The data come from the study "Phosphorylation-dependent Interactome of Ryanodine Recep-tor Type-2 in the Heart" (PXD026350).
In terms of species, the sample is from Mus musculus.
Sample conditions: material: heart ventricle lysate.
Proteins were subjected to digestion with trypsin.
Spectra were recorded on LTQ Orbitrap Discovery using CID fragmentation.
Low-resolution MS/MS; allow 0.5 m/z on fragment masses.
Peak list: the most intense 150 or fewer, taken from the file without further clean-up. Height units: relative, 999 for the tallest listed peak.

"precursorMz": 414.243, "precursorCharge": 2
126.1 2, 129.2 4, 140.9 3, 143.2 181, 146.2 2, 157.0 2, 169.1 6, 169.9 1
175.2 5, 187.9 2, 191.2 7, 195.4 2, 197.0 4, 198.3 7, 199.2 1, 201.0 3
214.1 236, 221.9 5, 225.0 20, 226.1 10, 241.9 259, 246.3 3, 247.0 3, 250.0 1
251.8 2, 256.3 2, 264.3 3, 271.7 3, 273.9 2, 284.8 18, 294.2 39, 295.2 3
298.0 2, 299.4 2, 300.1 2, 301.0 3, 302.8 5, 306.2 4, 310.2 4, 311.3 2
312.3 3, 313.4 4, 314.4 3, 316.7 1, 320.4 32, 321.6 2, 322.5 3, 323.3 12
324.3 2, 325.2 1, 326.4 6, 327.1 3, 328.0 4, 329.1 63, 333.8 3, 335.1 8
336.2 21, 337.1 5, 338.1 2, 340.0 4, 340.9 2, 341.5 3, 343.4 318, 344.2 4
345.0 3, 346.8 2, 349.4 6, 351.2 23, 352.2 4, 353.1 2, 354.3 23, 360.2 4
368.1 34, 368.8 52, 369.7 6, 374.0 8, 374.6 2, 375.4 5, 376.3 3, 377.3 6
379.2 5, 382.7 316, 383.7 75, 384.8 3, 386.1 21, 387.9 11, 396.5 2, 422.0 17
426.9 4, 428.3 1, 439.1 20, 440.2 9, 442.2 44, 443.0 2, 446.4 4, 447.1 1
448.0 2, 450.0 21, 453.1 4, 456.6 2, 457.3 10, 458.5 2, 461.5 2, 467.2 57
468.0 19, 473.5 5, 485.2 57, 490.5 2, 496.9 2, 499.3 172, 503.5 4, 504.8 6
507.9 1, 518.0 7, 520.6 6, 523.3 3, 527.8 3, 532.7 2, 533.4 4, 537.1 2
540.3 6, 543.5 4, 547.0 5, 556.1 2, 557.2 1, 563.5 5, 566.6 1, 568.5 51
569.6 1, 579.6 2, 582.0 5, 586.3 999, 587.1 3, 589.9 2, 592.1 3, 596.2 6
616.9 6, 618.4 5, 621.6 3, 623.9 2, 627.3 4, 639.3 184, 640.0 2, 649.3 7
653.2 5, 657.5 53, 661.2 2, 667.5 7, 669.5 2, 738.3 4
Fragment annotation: y3 = 343.4 | y4 = 442.2 | y5 = 499.3 | y6 = 586.3 | b2 = 241.9 | b3 = 329.1 | b4 = 386.1 | b5 = 485.2 | y7-H2O = 639.3 | b4-H2O = 368.1 | b5-H2O = 467.2 | a1 = 143.2 | a2 = 214.1 | y4 iso1 = 443.0 | b5-H2O iso1 = 468.0
Best match: (+57.02)-LASGVPAR
Assignment confidence: 0.75